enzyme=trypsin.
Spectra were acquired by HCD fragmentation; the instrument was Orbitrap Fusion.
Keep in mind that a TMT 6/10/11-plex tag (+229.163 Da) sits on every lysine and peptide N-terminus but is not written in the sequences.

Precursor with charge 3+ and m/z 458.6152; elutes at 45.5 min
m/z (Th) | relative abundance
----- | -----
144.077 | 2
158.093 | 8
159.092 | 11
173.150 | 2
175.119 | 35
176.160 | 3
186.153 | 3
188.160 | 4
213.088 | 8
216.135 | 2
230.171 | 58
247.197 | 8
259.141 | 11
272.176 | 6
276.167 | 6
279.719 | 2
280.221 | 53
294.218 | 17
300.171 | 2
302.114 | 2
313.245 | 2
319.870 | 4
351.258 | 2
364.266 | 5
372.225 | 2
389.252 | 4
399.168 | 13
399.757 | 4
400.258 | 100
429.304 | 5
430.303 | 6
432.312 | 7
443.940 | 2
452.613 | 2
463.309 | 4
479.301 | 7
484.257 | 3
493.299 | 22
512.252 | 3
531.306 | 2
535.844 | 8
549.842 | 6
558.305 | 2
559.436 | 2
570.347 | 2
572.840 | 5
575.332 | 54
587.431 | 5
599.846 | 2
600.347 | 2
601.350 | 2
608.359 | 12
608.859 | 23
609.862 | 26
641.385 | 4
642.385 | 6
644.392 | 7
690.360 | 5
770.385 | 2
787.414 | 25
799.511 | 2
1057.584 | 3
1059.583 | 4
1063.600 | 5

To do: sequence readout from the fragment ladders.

The neutral mass of the precursor (m/z 458.6152, 3+) is 1372.824 Da.

y ions, from the C-terminus, starting at water plus a proton (19.018):
y1 175.119: +156.101 = R
y2 276.167: +101.048 = T
y3 389.252: +113.085 = L/I
y4 575.332: +186.080 = W
y5 690.360: +115.028 = D
y6 787.414: +97.054 = P
Step from the final y ion to the whole peptide (MH+): 586.42 = K(+229.16) with the terminal +229.16

b series | from N-terminus | start H+ (1.007):
b1 587.431: +586.424 = K(+229.16) with the terminal +229.16
b3 799.511: +212.080 = possibly D + P (order not shown)

KPDWITR, calculated mass 1372.823 Da, is the peptide that was matched. The mass differences alone cannot distinguish L from I.

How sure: secure
Fragment annotation:
y1-NH3: 158.093
Imm-W: 159.092
y1: 175.119
int(PD): 213.088
whole tag: 230.171
y2-NH3: 259.141
int(WI-CO): 272.176
y2: 276.167
b1(2+): 294.218
int(WI): 300.171
int(DW): 302.114
y3-NH3: 372.225
y3: 389.252
int(PDW): 399.168
b3(2+): 400.258
precursor-H2O(3+): 452.613
b4(2+): 493.299
int(PDWI): 512.252
b5(2+): 549.842
y4-NH3: 558.305
a1: 559.436
y4: 575.332
b1: 587.431
y5: 690.360
y6-NH3: 770.385
y6: 787.414
b3: 799.511